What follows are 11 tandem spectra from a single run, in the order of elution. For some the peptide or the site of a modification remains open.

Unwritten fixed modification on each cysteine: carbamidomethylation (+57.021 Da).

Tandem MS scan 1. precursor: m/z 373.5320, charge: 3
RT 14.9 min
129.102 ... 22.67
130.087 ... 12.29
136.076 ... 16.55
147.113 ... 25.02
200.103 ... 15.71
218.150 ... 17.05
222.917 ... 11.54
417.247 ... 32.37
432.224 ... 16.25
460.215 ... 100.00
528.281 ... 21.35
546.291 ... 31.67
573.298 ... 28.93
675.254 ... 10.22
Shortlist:
#1 SRSEIEAQAK | 0.95
Chemical formula: C45H79N15O18
Calculated monoisotopic mass: 1117.5728 Da
Explained intensity: 85%
Bonds covered: 5 of 9
Species: Ramazzottius varieornatus
Labelled peaks:
- 460.215: b4+
- 417.247: y4+
- 546.291: y5+
- 573.298: b5+
- 147.113: y1+
- 129.102: y1-H2O+
- 528.281: y5-H2O+
- 218.150: y2+
- 200.103: internal AQ
- 130.087: y1-NH3+

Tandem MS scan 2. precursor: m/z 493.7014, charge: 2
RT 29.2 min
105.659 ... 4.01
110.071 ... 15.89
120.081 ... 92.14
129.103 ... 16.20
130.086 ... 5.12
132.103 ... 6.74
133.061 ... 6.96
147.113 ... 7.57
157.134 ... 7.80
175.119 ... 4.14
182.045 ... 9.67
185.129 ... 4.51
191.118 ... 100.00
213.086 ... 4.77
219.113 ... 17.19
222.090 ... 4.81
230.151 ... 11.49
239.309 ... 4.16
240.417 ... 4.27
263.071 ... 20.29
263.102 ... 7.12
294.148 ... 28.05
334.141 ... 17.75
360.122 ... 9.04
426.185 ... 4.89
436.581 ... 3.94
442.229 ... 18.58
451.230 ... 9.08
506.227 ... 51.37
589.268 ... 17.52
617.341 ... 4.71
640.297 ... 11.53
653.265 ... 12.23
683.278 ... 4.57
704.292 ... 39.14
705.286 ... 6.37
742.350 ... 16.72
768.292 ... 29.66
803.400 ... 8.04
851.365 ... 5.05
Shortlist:
#1 AFDM[Oxidation]PDM[Oxidation]K | 0.80
Labelled peaks:
- 191.118: a2+
- 120.081: immonium F
- 506.227: y4+
- 704.292: y6-CH4SO+
- 768.292: y6+
- 294.148: y2+
- 263.071: internal DM[Oxidation]
- 442.229: y4-CH4SO+
- 334.141: b3+
- 589.268: y5-CH4SO+
- 219.113: b2+
- 129.103: y1-H2O+
- 653.265: y5+
- 230.151: y2-CH4SO+
- 360.122: internal DM[Oxidation]P
- 147.113: y1+
- 263.102: internal FD
- 130.086: y1-NH3+
- 851.365: y7-CH4SO+
- 213.086: internal PD

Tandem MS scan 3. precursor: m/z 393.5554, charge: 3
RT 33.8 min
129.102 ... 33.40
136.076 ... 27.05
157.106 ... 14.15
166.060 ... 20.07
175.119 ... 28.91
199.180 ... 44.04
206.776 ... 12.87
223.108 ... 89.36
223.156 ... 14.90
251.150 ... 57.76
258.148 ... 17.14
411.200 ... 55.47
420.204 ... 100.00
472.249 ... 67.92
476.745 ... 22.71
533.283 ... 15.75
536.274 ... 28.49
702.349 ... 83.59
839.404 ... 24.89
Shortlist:
#1 IIIHTEPAER | 0.98
Chemical formula: C52H87N15O16
Calculated monoisotopic mass: 1177.6455 Da
Explained intensity: 68%
Bonds covered: 6 of 9
Species: Ramazzottius varieornatus
Labelled peaks:
- 420.204: y7++
- 702.349: y6+
- 472.249: y4+
- 251.150: internal IH
- 411.200: y7-H2O++
- 199.180: a2+
- 175.119: y1+
- 839.404: y7+
- 476.745: y8++
- 533.283: y9++
- 223.156: internal IH-CO

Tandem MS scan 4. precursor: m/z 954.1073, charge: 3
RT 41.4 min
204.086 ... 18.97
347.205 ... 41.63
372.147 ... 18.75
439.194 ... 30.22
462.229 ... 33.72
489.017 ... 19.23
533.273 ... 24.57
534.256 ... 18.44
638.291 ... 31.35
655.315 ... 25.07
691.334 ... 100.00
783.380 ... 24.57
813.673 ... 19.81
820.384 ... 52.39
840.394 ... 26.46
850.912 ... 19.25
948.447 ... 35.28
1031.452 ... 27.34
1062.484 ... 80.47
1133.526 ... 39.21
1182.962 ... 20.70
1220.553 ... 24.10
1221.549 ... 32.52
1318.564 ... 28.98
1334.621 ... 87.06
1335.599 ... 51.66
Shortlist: unassigned

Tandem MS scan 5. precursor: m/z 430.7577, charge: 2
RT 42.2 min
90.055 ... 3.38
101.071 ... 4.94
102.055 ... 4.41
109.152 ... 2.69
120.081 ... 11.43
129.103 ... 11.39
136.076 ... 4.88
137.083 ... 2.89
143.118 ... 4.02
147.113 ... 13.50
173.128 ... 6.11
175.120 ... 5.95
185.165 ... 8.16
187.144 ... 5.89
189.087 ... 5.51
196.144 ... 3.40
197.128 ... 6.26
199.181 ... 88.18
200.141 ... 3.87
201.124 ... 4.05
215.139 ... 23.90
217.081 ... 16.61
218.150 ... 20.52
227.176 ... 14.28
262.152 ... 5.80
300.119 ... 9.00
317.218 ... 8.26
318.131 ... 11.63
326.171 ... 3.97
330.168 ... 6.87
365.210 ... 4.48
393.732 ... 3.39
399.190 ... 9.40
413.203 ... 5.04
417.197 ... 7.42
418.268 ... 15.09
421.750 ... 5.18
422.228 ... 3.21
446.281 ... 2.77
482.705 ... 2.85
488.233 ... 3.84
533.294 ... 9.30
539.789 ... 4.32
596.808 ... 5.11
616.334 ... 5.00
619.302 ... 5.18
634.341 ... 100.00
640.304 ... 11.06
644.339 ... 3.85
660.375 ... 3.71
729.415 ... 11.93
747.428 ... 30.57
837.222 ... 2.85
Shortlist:
#1 LLTDTVAK | 0.99
Chemical formula: C38H69N9O13
Calculated monoisotopic mass: 859.5015 Da
Explained intensity: 76%
Bonds covered: 7 of 7
Labelled peaks:
- 634.341: y6+
- 199.181: a2+
- 747.428: y7+
- 215.139: internal LT
- 218.150: y2+
- 217.081: internal TD
- 418.268: y4+
- 227.176: b2+
- 147.113: y1+
- 729.415: y7-H2O+
- 318.131: internal TDT
- 129.103: y1-H2O+
- 533.294: y5+
- 300.119: internal TDT-H2O
- 317.218: y3+
- 417.197: internal TDTV
- 330.168: internal LTD
- 197.128: internal LT-H2O
- 187.144: internal LT-CO
- 189.087: internal TD-CO
- 421.750: p-H2O++
- 616.334: y6-H2O+
- 365.210: y7-H2O++
- 201.124: y2-NH3+
- 200.141: y2-H2O+

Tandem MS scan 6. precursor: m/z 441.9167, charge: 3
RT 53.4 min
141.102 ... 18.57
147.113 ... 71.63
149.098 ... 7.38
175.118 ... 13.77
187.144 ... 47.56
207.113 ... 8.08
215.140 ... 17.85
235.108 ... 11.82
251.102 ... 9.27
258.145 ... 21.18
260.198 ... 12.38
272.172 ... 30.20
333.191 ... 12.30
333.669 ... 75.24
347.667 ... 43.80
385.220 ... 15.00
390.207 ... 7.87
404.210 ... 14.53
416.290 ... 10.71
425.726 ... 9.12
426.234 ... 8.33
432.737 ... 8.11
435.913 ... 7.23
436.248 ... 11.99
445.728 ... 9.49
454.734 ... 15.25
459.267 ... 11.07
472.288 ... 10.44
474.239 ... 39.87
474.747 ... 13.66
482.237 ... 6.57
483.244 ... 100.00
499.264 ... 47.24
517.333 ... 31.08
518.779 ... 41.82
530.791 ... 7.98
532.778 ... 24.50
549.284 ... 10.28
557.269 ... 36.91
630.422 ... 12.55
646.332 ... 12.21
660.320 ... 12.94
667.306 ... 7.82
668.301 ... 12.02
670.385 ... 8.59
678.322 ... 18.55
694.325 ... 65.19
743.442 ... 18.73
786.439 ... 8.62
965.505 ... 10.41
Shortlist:
#1 DGRLDHLTGVIK | 0.95
Chemical formula: C57H98N18O18
Calculated monoisotopic mass: 1322.7306 Da
Explained intensity: 55%
Bonds covered: 7 of 11
Species: Ramazzottius varieornatus
Labelled peaks:
- 483.244: b9++
- 147.113: y1+
- 694.325: b6+
- 187.144: internal LT-CO
- 347.667: b6++
- 474.239: b9-H2O++
- 557.269: b5+
- 517.333: y5+
- 532.778: b10++
- 258.145: internal TGV
- 215.140: internal LT
- 454.734: b8++
- 385.220: internal RLD
- 404.210: b7++
- 630.422: y6+
- 260.198: y2+
- 416.290: y4+
- 445.728: b8-H2O++
- 435.913: p-H2O+++

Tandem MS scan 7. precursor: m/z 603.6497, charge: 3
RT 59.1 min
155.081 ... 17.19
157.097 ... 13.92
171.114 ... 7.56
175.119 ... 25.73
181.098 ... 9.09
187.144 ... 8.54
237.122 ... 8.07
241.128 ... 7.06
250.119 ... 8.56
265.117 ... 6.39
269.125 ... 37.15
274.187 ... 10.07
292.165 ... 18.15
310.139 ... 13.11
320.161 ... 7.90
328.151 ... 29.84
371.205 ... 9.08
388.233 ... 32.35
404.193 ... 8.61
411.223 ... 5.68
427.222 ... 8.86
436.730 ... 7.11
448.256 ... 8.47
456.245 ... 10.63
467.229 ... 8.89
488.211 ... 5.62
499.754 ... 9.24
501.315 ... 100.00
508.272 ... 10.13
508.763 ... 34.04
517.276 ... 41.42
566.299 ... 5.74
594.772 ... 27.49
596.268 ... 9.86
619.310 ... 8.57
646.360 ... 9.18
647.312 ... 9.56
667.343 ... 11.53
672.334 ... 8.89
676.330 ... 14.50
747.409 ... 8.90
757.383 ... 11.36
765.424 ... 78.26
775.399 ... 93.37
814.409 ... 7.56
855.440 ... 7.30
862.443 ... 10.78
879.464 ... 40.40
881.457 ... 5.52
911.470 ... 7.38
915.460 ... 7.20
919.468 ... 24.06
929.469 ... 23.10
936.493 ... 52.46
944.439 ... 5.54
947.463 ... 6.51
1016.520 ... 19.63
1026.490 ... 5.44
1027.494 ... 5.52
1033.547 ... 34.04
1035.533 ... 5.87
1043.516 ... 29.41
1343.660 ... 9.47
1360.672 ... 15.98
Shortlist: no peptide assigned
Several fragments fit a peptide of similar m/z: VGYKPTEPGNYTLNVR, 3+, precursor 603.32. Ions: b2+ 157.097, y1+ 175.119, y2+ 274.187, b3+ 320.161, y3+ 388.233, b4+ 448.256, y4+ 501.315, b6+ 646.360, y6+ 765.424, b7+ 775.399, y7+ 879.464, b9+ 929.469, y8+ 936.493, y9+ 1033.547, b10+ 1043.516

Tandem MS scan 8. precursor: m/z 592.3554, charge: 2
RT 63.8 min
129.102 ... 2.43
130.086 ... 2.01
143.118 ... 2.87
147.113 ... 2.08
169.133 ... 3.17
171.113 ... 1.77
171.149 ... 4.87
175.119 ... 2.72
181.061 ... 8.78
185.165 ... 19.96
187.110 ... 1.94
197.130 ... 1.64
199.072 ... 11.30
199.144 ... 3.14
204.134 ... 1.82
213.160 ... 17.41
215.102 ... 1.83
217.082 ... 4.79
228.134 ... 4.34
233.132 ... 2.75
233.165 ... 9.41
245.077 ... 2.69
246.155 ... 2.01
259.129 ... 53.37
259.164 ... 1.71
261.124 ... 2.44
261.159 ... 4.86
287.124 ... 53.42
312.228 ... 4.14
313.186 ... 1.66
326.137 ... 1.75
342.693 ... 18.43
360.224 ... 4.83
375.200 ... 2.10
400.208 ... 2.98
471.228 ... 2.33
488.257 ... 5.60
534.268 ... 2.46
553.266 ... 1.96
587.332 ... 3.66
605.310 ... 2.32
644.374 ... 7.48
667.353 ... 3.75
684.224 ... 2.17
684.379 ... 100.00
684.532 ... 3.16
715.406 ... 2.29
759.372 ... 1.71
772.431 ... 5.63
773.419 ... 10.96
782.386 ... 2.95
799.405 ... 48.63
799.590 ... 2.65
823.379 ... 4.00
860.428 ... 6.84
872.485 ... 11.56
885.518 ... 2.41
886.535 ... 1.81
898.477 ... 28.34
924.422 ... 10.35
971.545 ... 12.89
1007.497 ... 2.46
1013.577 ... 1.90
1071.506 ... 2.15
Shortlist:
#1 VIVVEGNIGVGK | 0.90
Chemical formula: C53H94N14O16
Calculated monoisotopic mass: 1182.6972 Da
Explained intensity: 18%
Bonds covered: 7 of 11
Species: Ramazzottius varieornatus
Labelled peaks:
- 185.165: a2+
- 213.160: b2+
- 971.545: y10+
- 872.485: y9+
- 773.419: y8+
- 644.374: y7+
- 360.224: y4+
- 312.228: b3+
- 129.102: y1-H2O+
- 147.113: y1+
- 130.086: y1-NH3+
- 187.110: y2-NH3+
- 204.134: y2+

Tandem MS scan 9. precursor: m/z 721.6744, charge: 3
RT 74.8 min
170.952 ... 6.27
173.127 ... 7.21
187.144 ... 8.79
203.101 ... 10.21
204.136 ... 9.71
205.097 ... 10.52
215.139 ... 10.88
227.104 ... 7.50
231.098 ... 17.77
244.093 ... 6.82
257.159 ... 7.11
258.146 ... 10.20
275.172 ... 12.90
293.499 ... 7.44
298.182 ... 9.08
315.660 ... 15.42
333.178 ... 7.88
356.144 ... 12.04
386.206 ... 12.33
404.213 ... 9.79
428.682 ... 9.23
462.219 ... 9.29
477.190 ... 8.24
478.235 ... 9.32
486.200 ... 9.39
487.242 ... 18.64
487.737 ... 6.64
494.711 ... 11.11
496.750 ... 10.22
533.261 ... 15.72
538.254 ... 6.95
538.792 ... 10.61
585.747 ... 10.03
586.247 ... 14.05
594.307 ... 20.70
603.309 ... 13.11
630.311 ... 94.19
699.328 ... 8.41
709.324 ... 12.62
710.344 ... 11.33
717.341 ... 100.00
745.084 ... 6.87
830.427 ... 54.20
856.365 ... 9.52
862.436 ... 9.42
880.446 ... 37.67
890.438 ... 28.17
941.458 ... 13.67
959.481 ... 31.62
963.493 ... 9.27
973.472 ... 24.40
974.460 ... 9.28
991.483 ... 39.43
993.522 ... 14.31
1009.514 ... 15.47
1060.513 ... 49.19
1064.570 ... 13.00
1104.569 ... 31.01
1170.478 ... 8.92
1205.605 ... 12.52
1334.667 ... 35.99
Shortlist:
#1 HIGTEGGGM[Oxidation]DQAISFLAEEGK | 0.99
Chemical formula: C91H143N25O34S
Calculated monoisotopic mass: 2161.9950 Da
Explained intensity: 19%
Bonds covered: 11 of 20
Species: Ramazzottius varieornatus
Labelled peaks:
- 880.446: y8+
- 533.261: y5+
- 993.522: y9+
- 586.247: b12++ isotope
- 1064.570: y10+
- 709.324: b8+
- 585.747: b12++
- 204.136: y2+
- 856.365: b9+
- 862.436: y8-H2O+
- 486.200: b10++
- 462.219: y4+
- 428.682: b9++
- 1170.478: b12+
- 477.190: b10-H2O++
- 333.178: y3+
- 538.254: b5+

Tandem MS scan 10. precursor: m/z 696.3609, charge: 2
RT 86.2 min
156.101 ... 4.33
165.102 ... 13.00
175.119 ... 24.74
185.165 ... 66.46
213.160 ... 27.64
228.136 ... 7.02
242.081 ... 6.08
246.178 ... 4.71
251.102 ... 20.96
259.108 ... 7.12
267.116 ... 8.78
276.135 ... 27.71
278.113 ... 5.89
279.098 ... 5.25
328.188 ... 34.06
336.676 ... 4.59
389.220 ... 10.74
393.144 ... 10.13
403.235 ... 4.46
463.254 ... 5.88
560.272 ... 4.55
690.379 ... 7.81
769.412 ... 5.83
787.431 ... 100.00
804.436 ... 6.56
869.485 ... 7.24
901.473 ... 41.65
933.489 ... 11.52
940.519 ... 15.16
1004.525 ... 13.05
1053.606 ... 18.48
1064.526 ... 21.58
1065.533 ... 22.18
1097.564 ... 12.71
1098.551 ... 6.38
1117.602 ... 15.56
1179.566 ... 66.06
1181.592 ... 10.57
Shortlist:
#1 LVDYNPSSLLDR | 0.98
Chemical formula: C61H98N16O21
Calculated monoisotopic mass: 1390.7092 Da
Explained intensity: 68%
Bonds covered: 7 of 11
Species: Ramazzottius varieornatus
Labelled peaks:
- 787.431: y7+
- 185.165: a2+
- 1179.566: y10+
- 901.473: y8+
- 328.188: b3+
- 213.160: b2+
- 175.119: y1+
- 1065.533: y9+ isotope
- 1064.526: y9+
- 251.102: internal DY-CO
- 393.144: internal DYN
- 690.379: y6+
- 278.113: internal YN
- 769.412: y7-H2O+
- 279.098: internal DY
- 403.235: y3+

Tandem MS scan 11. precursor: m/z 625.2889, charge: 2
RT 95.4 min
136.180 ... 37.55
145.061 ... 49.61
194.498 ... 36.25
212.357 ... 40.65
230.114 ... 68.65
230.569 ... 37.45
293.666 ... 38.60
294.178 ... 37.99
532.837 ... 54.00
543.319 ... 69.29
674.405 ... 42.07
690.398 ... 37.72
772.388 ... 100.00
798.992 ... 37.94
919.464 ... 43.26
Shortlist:
#1 SGADFSLDYFK | 0.80
Labelled peaks:
- 772.388: y6+
- 145.061: b2+
- 919.464: y7+
- 294.178: y2+

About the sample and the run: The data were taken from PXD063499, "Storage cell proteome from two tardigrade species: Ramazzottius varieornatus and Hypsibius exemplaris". Species in the dataset: Ramazzottius varieornatus and Hypsibius exemplaris. Recorded for this sample: material: storage cells; treatment: starved 48 h. The proteins were cleaved with trypsin. MS/MS on Orbitrap Exploris 480, fragmentation by HCD.